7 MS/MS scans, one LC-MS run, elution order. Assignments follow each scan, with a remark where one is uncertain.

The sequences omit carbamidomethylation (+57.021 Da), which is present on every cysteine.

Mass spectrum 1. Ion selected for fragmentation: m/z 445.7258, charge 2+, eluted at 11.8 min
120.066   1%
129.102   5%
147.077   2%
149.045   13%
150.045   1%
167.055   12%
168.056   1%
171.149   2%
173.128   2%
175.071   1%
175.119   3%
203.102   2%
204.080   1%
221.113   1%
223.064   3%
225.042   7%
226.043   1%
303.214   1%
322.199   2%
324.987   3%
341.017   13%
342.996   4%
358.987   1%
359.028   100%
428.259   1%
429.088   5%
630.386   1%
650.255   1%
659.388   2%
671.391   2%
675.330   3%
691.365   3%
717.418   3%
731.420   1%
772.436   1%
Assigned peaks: y1+ +R at 175.119, y6+ at 659.388, a2+ at 204.080
Top candidate: CAALQATR
Confidence: 90%
Not ruled out: none in contention

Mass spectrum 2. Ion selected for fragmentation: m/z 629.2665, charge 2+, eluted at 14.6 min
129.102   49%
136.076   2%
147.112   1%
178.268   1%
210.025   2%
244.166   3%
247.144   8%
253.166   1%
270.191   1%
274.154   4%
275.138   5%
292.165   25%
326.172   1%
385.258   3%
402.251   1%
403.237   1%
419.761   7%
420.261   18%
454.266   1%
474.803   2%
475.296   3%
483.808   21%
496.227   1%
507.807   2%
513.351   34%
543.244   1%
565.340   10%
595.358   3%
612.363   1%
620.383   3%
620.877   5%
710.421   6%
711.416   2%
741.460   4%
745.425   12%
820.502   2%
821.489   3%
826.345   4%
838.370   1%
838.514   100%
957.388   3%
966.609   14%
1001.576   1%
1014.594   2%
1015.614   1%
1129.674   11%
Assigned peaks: y1+ +K at 147.112, y4+ +SMM at 496.227, y7+ +SQD at 826.345, y8+ +M at 957.388, y9++ +K at 543.244, y1-H2O+ at 129.102
Top candidate: GDKMSQDSMMK
Confidence: 90%
Not ruled out: none in contention

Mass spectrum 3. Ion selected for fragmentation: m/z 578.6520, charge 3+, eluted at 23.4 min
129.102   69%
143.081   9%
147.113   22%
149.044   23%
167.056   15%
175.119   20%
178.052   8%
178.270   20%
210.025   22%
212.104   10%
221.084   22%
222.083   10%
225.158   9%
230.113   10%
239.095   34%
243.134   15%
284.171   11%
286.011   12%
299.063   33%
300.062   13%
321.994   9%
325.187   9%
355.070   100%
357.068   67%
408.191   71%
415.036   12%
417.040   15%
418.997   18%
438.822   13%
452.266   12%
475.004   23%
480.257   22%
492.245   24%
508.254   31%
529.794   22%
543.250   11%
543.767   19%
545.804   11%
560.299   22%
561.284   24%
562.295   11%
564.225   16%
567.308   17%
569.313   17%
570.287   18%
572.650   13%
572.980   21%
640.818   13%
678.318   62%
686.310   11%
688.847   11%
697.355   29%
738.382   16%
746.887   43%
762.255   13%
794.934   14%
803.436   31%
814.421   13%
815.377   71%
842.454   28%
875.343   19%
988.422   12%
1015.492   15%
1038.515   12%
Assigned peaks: y1+ +K at 147.113, y2+ +H at 284.171, y9+ at 1038.515, y11++ +QN at 640.818, y12++ +L at 697.355, y13++ +V at 746.887, y14++ +L at 803.436, b10++ at 545.804, y1-H2O+ at 129.102, y12-NH3++ at 688.847, y13-NH3++ at 738.382, b2-NH3+ at 225.158, precursor-H2O+++ at 572.650, precursor-NH3+++ at 572.980
Top candidate: KLVLQNGAHEVFNHK
Confidence: 99%
Not ruled out: none in contention
Likely also present: AASLHWTSER (2+), giving b2+ at 143.081, y1+ at 175.119, b3+ at 230.113, b5+ at 480.257, y4+ at 492.245, y5+ at 678.318, y6+ at 815.377, y8+ at 1015.492

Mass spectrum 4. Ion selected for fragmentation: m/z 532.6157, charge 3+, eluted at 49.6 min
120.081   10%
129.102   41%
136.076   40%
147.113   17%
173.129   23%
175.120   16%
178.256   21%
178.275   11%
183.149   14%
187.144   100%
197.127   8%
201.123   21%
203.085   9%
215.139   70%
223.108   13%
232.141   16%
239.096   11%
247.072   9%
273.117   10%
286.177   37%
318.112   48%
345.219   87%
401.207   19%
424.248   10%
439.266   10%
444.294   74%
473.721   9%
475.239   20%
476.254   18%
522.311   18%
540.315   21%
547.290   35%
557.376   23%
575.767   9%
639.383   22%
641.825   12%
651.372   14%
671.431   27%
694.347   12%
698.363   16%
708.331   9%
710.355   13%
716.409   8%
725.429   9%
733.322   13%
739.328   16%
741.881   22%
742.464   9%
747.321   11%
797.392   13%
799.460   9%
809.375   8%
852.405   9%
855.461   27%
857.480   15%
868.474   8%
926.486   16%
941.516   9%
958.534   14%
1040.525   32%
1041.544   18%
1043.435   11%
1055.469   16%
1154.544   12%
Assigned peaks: y1+ +K at 147.113, y3+ +PT at 345.219, y4+ +M at 476.254, y5+ +A at 547.290, y6+ +Y at 710.355, y7+ +S at 797.392, y9+ +EE at 1055.469, y10+ +V at 1154.544, y11++ +K at 641.825, y12++ +I at 698.363, y13++ +S at 741.881, b2+ +LS at 201.123, b7+ at 799.460, y1-H2O+ at 129.102, b8-H2O+ at 868.474, a2+ at 173.129, Imm-Y at 136.076
Top candidate: LSIKVEESYAMPTK
Confidence: 99%
Not ruled out: none in contention
Likely also present: KGGPVTVTDANLVLGR (3+), giving y1+ at 175.120, y2+ at 232.141, b5+ at 439.266, y4+ at 444.294, b6+ at 540.315, y5+ at 557.376, b7+ at 639.383, b9+ at 855.461, y8+ at 857.480, y9+ at 958.534

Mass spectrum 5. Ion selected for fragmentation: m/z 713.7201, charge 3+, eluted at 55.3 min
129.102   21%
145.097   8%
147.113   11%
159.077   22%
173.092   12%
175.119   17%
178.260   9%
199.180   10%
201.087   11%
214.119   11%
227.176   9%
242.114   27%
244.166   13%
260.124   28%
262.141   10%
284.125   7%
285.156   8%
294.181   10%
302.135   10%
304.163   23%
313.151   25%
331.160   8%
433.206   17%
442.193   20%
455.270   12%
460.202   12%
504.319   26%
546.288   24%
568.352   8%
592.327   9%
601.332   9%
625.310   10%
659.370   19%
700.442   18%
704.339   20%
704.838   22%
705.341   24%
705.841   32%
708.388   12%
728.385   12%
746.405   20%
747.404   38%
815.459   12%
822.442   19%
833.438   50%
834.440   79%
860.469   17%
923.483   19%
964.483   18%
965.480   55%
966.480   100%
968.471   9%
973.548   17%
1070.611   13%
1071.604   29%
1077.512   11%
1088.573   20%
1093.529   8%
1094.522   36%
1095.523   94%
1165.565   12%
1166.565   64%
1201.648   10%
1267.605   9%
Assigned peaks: y1+ +K at 147.113, y2+ +D at 262.141, y6+ at 708.388, y8+ +GG at 822.442, y9+ +T at 923.483, b8+ at 860.469, b9+ +L at 973.548, b10+ +D at 1088.573, b12++ +KT at 659.370, y1-H2O+ at 129.102, y7-H2O+ at 747.404
Top candidate: FTRGEVGLLDKTGGVLYADK
Confidence: 90%
Not ruled out: none in contention
Likely also present: TGTAEMSSILEER (2+), giving b2+ at 159.077, y1+ at 175.119, b3+ at 260.124, y2+ at 304.163, b4+ at 331.160, y3+ at 433.206, b5+ at 460.202, y4+ at 546.288, y6+ at 746.405, y7+ at 833.438, y8+ at 964.483

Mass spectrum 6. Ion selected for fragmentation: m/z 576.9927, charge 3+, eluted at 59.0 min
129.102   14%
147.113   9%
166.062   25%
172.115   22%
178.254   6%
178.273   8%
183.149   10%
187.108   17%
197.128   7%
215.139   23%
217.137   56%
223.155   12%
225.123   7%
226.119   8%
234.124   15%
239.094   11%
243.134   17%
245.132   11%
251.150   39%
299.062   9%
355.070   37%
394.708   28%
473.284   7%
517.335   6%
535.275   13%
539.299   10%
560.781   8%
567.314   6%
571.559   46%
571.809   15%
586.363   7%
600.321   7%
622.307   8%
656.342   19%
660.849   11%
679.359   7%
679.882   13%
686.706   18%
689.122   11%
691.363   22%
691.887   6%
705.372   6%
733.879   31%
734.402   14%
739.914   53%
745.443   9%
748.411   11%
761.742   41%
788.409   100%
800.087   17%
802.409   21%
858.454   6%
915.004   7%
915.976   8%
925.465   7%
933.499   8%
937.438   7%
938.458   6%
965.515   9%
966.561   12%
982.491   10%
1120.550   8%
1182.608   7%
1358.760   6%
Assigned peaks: y1+ +K at 147.113, y8+ at 966.561, y13++ at 739.914, y14+++ +H at 539.299, b2+ +IH at 251.150, y1-H2O+ at 129.102, b13-NH3++ at 733.879, a2+ at 223.155
Top candidate: IHPSQTVHEVLELVK
Confidence: 60%
Not ruled out: none in contention
Likely also present: MLEIDPQKVNIHGGAVSLGHPIGMSGAR (5+), giving b2+ at 245.132, y8+ at 788.409, y9+ at 925.465, y10+ at 982.491, y12+ at 1182.608

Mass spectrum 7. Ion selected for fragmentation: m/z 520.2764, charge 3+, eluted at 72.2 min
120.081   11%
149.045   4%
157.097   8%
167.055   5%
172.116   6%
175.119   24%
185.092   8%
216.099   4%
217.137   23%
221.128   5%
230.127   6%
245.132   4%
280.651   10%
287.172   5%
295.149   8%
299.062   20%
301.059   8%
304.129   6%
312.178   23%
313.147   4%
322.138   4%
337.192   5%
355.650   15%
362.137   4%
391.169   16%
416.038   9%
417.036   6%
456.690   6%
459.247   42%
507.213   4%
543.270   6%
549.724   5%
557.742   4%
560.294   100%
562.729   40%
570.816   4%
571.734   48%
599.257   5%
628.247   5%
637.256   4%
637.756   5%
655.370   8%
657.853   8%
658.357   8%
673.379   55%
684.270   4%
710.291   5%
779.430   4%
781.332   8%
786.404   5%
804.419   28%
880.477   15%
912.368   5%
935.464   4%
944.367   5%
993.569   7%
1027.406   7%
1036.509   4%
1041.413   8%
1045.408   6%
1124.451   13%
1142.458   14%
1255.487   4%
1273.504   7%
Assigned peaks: y6+ at 779.430, y7+ +T at 880.477, y8+ +L at 993.569, y9++ +F at 570.816, y11++ +SS at 657.853, b2+ +ML at 245.132, a2+ at 217.137, Imm-F at 120.081, y11++ isotope at 658.357
Top candidate: MLSSFLTEDLFKK
Confidence: 90%
Not ruled out: none in contention

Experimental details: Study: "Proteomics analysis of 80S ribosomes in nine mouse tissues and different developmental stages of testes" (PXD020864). Sample: Mus musculus. The study profiles the protein composition of 80S monosomes purified from nine adult mouse tissues to look for tissue-specific ribosome heterogeneity. It also profiles testes at 1, 2, 3 and 4 weeks after birth to follow ribosome composition during testis development. 80S monosomes isolated; proteins extracted in urea buffer, trypsin digested, desalted on tC18 Sep-Pak; nanoLC (Easy-nLC 1200, PepMap C18 trap and 25 cm analytical column) coupled to Orbitrap Fusion Lumos. Conditions of this sample: material: kidney; time: adult; extract: 80S ribosome (monosome) proteins. The proteins underwent trypsin digestion. Spectra were acquired by HCD fragmentation; the instrument was Orbitrap Fusion Lumos.